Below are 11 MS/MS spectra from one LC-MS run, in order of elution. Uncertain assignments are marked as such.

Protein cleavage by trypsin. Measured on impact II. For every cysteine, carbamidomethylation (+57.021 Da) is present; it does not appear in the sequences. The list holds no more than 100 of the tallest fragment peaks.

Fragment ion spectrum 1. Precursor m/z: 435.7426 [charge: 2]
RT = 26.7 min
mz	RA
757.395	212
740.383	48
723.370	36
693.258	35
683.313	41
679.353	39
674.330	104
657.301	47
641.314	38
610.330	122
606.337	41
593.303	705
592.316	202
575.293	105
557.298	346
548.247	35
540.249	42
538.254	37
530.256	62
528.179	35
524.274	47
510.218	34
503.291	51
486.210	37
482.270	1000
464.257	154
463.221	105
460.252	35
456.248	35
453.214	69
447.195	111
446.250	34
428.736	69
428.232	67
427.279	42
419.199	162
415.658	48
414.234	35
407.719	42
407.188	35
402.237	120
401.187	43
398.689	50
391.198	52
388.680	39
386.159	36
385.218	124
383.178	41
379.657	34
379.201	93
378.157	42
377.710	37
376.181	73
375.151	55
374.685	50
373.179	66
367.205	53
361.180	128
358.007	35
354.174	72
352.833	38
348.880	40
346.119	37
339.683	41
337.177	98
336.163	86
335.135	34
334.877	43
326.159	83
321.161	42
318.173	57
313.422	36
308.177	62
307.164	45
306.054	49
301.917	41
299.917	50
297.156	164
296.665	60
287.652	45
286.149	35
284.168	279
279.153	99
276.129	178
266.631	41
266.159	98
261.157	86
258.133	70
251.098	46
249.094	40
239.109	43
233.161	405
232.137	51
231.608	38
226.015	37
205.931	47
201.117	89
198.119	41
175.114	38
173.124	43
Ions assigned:
233.161,a2
261.157,b2
266.159,y2-H2O
284.168,y2
296.665,y5-H2O++
297.156,y5-NH3++
336.163,internal PTH
354.174,b6-NH3++
367.205,y3-H2O
379.201,y6++
385.218,y3
464.257,y4-H2O
482.270,y4
592.316,y5-H2O
593.303,y5-NH3
610.330,y5
757.395,y6
Peptide call: LFQPTHK (prob. 85%)
Precursor error: -6.1 ppm; Intensity explained: 45%; Bond coverage: 5 of 6

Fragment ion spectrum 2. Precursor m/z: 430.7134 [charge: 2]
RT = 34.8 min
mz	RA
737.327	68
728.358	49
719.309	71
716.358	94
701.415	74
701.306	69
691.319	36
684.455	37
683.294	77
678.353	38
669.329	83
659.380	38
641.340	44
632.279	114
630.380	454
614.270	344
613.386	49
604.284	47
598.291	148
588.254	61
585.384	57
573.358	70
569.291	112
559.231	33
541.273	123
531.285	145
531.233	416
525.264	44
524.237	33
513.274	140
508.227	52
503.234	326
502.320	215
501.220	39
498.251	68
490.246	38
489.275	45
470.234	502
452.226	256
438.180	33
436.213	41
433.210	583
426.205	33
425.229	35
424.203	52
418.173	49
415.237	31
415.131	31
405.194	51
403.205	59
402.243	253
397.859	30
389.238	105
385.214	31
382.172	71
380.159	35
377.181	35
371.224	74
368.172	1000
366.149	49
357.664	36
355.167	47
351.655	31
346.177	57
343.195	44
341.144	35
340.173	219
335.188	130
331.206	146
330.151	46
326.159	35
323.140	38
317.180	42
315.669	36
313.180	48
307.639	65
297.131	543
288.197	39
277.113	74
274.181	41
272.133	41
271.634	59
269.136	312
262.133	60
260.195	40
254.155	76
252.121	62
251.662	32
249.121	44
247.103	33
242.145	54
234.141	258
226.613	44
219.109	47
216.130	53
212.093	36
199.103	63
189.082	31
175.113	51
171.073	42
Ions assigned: nothing assigned
Peptide call: unknown

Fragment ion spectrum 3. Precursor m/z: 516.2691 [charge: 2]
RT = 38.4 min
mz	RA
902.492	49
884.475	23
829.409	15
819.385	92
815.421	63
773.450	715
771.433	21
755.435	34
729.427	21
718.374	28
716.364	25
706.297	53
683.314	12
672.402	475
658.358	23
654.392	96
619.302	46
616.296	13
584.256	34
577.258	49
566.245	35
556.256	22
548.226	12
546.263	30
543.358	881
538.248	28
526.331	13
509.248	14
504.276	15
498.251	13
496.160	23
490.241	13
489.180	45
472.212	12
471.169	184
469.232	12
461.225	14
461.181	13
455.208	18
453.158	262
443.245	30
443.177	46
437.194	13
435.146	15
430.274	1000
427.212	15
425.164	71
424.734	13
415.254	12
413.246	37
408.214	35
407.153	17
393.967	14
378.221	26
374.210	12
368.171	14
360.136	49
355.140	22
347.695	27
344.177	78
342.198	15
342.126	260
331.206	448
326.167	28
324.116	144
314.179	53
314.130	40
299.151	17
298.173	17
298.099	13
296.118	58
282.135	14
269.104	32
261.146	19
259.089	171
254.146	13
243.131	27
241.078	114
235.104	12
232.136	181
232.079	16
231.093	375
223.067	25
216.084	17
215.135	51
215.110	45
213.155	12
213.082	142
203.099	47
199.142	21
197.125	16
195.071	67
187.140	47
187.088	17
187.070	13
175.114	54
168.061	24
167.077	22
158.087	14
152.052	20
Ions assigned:
203.099,a2
213.082,b2-H2O
231.093,b2
241.078,internal EE-H2O
243.131,internal EL
259.089,internal EE
342.126,b3-H2O
360.136,b3
413.246,y4-NH3
430.274,y4
471.169,b4-H2O
489.180,b4
526.331,y5-NH3
543.358,y5
584.256,b5-H2O
654.392,y6-H2O
672.402,y6
884.475,y8-H2O
902.492,y8
Peptide call: ETEELALAR (prob. 35%) / ETEEALLAR (prob. 5%)
Two adjacent residues could be the other way round.

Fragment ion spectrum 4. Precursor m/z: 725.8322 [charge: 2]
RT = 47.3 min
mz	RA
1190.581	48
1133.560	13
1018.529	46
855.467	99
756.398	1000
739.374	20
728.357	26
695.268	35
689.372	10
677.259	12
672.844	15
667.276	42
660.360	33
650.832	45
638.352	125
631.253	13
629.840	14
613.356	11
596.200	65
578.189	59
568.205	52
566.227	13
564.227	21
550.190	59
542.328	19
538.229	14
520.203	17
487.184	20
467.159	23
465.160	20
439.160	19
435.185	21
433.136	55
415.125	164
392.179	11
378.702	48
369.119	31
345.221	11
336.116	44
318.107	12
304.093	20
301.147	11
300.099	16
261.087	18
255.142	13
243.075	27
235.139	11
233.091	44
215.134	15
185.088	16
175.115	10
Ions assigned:
233.091,a2
243.075,b2-H2O
261.087,b2
300.099,b3-H2O
318.107,b3
1133.560,y8
1190.581,y9
Peptide call: EMGREEEKWEK (prob. 60%)

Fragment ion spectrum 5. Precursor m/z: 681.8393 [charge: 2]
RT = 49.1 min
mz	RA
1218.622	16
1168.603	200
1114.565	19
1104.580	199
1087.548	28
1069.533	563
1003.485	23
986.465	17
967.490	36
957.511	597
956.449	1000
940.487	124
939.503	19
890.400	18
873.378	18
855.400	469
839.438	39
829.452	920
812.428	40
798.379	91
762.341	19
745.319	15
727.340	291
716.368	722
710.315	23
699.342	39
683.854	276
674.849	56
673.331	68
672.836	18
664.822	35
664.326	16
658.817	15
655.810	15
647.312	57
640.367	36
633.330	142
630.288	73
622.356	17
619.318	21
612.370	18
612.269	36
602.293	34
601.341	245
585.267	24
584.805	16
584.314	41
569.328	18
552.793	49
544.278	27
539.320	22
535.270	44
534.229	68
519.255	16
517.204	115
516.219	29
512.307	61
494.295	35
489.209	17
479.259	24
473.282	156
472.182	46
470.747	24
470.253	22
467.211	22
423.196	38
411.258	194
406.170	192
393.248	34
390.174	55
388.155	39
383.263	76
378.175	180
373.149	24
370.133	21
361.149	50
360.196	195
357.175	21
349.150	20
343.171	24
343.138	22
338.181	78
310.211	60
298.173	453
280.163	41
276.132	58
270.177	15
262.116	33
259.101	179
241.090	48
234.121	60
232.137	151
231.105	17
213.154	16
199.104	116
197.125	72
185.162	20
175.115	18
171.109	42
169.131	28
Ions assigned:
231.105,a3
232.137,y2
234.121,internal NF-CO
241.090,b3-H2O
259.101,b3
262.116,internal NF
276.132,internal FQ
343.171,y3-NH3
349.150,internal SNF
357.175,internal QLD
360.196,y3
378.175,a4
390.174,internal NFQ
406.170,b4
470.253,y8-H2O++
470.747,y8-NH3++
473.282,y4
479.259,y8++
516.219,b5-H2O
517.204,b5-NH3
534.229,b5
544.278,y9-NH3++
552.793,y9++
584.314,y5-NH3
601.341,y5
619.318,a6
630.288,b6-NH3
647.312,b6
672.836,p-H2O++
673.331,p-NH3++
699.342,y6-NH3
716.368,y6
745.319,b7-NH3
762.341,b7
812.428,y7-NH3
829.452,y7
873.378,b8-NH3
890.400,b8
939.503,y8-H2O
940.487,y8-NH3
957.511,y8
986.465,b9-NH3
1003.485,b9
1087.548,y9-NH3
1104.580,y9
1218.622,y10
Peptide call: GSNFQLDQLQGR (prob. 99%)
Precursor error: -3.5 ppm; Intensity explained: 49%; Bond coverage: 9 of 11

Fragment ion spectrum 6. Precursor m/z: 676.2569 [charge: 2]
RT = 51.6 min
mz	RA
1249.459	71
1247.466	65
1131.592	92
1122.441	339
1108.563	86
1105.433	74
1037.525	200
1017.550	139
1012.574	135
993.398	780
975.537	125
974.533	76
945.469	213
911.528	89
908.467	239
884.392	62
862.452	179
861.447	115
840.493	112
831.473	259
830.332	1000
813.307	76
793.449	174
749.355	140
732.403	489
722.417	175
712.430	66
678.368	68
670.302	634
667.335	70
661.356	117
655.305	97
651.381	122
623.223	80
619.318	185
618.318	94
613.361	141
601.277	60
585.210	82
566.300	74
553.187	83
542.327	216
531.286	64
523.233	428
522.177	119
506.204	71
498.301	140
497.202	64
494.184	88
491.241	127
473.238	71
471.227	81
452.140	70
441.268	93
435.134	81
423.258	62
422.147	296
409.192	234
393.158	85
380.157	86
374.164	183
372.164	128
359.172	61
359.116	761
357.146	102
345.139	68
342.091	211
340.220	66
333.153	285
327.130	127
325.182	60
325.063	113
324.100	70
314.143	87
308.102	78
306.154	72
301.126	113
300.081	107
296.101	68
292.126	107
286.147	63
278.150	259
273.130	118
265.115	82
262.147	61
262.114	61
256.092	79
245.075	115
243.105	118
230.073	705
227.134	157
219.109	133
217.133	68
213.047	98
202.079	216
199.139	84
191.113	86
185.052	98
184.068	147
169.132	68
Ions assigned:
202.079,a2
213.047,b2-NH3
230.073,b2
278.150,y2
342.091,b3-NH3
359.116,b3
393.158,internal FNM
409.192,y3
422.147,internal CFN
494.184,a4
497.202,y7++
506.204,y4-NH3
522.177,b4
523.233,y4
553.187,internal CFNM
585.210,internal YCFN
670.302,y5
813.307,y6-NH3
830.332,y6
993.398,y7
1122.441,y8
Peptide call: NDEYCFNMMK (prob. 99%)
Precursor error: -3.7 ppm; Intensity explained: 42%; Bond coverage: 7 of 9
Likely interfering peptide: AGNAEDAAYLLSR [z=2] - b3 243.105, b4 314.143, y5 651.381, y6 722.417, y7 793.449, y9 1037.525, y10 1108.563

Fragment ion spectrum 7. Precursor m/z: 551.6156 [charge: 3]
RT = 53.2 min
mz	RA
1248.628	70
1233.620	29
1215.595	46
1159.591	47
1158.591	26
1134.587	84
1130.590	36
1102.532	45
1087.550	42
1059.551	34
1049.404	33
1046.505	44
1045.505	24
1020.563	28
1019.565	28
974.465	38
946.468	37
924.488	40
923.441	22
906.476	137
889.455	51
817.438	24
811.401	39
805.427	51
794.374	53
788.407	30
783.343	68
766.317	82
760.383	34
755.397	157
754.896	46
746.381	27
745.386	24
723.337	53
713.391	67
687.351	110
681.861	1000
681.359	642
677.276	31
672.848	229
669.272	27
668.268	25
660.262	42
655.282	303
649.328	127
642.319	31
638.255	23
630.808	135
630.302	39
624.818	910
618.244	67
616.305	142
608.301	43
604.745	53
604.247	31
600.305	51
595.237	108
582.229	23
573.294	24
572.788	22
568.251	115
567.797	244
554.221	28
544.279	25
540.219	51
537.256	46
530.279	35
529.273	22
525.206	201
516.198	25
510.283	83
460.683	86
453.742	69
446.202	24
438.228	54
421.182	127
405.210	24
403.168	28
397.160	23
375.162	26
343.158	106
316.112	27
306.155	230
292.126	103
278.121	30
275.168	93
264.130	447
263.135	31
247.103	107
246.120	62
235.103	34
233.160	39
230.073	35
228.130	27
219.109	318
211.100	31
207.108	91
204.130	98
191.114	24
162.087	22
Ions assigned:
453.742,y8++
510.283,y9++
567.797,y10++
788.407,y7-NH3
805.427,y7
889.455,y8-NH3
906.476,y8
1019.565,y9
1020.563,y9 M+1
1134.587,y10
Peptide call: FKNEDLTDELSLTK (prob. 90%)
Precursor error: -3.3 ppm; Intensity explained: 9%; Bond coverage: 4 of 13

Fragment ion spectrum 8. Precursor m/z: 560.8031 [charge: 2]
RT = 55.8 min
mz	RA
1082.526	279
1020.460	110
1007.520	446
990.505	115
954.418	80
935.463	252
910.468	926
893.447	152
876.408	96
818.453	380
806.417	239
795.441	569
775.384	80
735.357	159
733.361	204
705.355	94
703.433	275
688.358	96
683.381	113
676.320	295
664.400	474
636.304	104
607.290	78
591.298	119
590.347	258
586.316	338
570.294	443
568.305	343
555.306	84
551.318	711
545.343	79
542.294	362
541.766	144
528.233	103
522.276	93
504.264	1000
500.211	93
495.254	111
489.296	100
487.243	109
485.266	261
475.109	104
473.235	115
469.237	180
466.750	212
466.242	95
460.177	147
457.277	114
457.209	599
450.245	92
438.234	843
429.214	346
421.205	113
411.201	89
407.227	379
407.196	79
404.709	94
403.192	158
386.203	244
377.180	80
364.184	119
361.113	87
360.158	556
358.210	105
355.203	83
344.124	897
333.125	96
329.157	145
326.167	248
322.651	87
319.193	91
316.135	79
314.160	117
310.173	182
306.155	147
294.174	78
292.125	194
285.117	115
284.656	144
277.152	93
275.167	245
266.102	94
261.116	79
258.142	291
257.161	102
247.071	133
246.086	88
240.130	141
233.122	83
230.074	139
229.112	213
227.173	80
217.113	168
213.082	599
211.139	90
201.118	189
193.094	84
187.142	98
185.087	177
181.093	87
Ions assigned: nothing assigned
Peptide call: unknown

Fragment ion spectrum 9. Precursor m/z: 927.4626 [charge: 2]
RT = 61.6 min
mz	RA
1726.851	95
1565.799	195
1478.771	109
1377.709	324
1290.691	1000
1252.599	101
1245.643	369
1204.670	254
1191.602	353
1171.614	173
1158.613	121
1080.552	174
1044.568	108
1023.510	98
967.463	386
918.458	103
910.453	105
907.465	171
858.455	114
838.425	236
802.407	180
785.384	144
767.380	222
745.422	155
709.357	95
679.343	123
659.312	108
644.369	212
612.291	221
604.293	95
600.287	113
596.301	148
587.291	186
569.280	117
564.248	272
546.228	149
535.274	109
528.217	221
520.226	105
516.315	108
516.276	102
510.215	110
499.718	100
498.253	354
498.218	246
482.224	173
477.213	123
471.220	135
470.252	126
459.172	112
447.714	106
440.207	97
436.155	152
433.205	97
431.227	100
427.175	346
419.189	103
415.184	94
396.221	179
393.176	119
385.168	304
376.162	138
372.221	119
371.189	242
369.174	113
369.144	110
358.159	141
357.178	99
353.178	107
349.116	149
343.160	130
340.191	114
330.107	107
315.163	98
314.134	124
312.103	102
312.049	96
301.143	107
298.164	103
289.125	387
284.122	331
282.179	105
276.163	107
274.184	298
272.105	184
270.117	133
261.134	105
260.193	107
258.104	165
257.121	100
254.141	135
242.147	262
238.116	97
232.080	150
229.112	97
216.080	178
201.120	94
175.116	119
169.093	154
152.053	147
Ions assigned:
175.116,y1
261.134,a2
272.105,b2-NH3
276.163,y2
349.116,internal CST
358.159,b3-H2O
372.221,y3-NH3
376.162,b3
477.213,b4
535.274,b10-H2O++
546.228,b5-H2O
564.248,b5
767.380,y6
838.425,y7
918.458,p-H2O++
967.463,y8
1080.552,y9
1290.691,y11
1377.709,y12
1478.771,y13
1565.799,y14
Peptide call: KCSTSPLLEACAFLTR (prob. 99%)
Precursor error: -3.7 ppm; Intensity explained: 27%; Bond coverage: 10 of 15

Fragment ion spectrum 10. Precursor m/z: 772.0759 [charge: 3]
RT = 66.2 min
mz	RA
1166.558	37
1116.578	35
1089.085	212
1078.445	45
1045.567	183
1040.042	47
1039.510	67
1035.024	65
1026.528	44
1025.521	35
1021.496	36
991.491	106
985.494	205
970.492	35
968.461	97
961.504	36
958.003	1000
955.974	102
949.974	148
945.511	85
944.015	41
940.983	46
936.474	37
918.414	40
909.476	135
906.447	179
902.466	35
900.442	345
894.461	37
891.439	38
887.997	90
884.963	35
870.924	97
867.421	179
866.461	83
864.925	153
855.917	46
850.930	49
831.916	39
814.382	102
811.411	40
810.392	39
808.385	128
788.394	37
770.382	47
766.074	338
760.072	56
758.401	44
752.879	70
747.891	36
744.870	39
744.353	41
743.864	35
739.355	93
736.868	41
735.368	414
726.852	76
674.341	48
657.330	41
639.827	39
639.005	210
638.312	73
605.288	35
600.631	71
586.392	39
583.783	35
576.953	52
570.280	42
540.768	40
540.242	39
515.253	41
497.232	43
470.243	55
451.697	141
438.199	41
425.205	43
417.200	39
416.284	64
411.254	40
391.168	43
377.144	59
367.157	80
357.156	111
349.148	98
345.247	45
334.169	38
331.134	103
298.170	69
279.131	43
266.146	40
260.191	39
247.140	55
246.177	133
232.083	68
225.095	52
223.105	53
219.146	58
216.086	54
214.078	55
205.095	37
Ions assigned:
225.095,b2
246.177,y2
345.247,y3
391.168,b7-H2O++
416.284,y4
540.242,b5
586.392,y6
726.852,b13++
766.074,p-H2O+++
808.385,b14++
855.917,b15-H2O++
864.925,b15++
887.997,y16++
891.439,b16-H2O++
900.442,b16++
940.983,b17-H2O++
945.511,y17++
949.974,b17++
985.494,b18++
1026.528,b19-NH3++
1035.024,b19++
1045.567,y19++
1089.085,y20++
Peptide call: HSSLDCVLRPTEGYLAVAVVK (prob. 99%)
Precursor error: -4.0 ppm; Intensity explained: 30%; Bond coverage: 11 of 20

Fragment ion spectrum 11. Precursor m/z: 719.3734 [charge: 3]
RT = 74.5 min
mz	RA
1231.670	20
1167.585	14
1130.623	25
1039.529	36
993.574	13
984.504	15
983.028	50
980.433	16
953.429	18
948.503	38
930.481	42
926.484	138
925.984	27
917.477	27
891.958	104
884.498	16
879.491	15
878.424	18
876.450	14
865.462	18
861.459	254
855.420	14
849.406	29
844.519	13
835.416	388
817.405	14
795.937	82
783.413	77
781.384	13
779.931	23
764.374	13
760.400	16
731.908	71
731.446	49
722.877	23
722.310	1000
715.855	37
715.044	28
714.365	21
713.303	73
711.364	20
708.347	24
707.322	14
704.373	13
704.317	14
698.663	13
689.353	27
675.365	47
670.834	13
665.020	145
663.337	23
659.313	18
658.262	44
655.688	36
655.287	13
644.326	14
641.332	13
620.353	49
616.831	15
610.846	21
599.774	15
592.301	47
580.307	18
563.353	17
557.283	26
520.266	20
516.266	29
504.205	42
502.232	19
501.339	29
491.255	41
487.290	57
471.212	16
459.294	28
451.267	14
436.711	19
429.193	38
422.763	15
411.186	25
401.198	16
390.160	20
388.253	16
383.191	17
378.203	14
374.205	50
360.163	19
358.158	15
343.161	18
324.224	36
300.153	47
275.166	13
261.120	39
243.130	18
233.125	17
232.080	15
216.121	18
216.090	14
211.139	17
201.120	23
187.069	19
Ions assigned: nothing assigned
Peptide call: no peptide assigned